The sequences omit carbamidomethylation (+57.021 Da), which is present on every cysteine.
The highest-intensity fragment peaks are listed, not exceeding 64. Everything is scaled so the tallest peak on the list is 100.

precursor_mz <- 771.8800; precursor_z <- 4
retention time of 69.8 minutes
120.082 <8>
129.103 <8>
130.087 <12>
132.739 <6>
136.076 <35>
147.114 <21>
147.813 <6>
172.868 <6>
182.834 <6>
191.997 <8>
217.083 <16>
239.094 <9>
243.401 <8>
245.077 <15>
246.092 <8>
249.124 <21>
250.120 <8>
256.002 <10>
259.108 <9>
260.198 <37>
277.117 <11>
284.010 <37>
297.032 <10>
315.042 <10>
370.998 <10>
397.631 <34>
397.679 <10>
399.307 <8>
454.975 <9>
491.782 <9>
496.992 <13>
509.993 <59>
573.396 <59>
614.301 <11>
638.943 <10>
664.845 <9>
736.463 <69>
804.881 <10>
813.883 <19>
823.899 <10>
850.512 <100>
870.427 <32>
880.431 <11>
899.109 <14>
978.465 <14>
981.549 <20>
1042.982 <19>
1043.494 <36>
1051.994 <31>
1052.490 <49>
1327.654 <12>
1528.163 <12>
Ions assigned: y1 147.114; y2 260.198; y5 573.396; y6 736.463; y7 850.512; y8 981.549; y23³⁺ 899.109; b2 277.117; b18²⁺ 1052.490; y1-H2O 129.103; y1-NH3 130.087; b2-H2O 259.108; b18-H2O²⁺ 1043.494; a2 249.124; int. TD 217.083; int. DE 245.077; int. MN 246.092; F immonium 120.082; Y immonium 136.076
Candidates, best first:
1. EFIAN[+0.9840]HPDYKQDSVITDEMNYSLILK [55%]
2. EFIANHPDYKQ[+0.9840]DSVITDEMNYSLILK [30%]
The peaks do not settle the modification site.
Organism: Homo sapiens

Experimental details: Derived from Homo sapiens. The sample was digested using trypsin. For these spectra the fragmentation method was HCD.